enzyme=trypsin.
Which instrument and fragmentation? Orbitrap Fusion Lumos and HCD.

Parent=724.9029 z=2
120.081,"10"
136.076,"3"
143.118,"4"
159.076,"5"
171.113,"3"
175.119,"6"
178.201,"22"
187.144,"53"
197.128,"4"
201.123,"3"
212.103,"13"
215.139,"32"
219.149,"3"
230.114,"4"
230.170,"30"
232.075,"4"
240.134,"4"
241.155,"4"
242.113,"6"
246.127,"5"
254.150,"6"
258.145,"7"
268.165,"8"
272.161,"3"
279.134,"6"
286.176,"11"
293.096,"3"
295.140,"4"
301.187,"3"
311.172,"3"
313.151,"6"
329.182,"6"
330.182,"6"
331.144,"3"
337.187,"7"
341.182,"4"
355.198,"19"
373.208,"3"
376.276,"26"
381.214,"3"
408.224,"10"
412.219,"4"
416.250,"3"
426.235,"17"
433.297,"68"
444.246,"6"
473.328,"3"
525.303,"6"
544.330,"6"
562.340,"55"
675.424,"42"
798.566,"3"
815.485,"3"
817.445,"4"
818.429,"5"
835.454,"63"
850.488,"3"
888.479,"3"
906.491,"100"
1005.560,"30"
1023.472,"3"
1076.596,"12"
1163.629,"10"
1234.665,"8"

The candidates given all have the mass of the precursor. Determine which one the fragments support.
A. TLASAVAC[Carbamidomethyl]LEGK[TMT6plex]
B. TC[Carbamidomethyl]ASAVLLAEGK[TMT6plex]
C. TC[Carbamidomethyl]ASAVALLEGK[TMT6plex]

Answer: A
Matched b and y ions: 14 for A, 3 for B and 4 for C.

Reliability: 0.99
Interpreted peaks: 906.491 y6 | 433.297 y2 | 835.454 y5 | 562.340 y3 | 187.144 a2 | 675.424 y4 | 215.139 b2 | 1005.560 y7 | 230.170 whole tag | 376.276 y1 | 355.198 b4-H2O | 426.235 b5-H2O | 212.103 int(ASA-H2O) | 1076.596 y8 | 286.176 b3 | 1163.629 y9 | 1234.665 y10 | 268.165 b3-H2O | 258.145 int(SAV) | 254.150 int(LAS-H2O) | 329.182 int(ASAV) | 544.330 y3-H2O | 525.303 b6-H2O | 444.246 b5 | 818.429 y5-NH3 | 159.076 int(AS) | 143.118 int(AV-CO) | 232.075 int(AC[Carbamidomethyl]) | 197.128 b2-H2O | 240.134 int(SAV-H2O) | 817.445 y5-H2O | 230.114 int(ASA) | 373.208 b4 | 416.250 a5 | 171.113 int(AV) | 331.144 int(VAC[Carbamidomethyl]) | 272.161 int(LAS) | 888.479 y6-H2O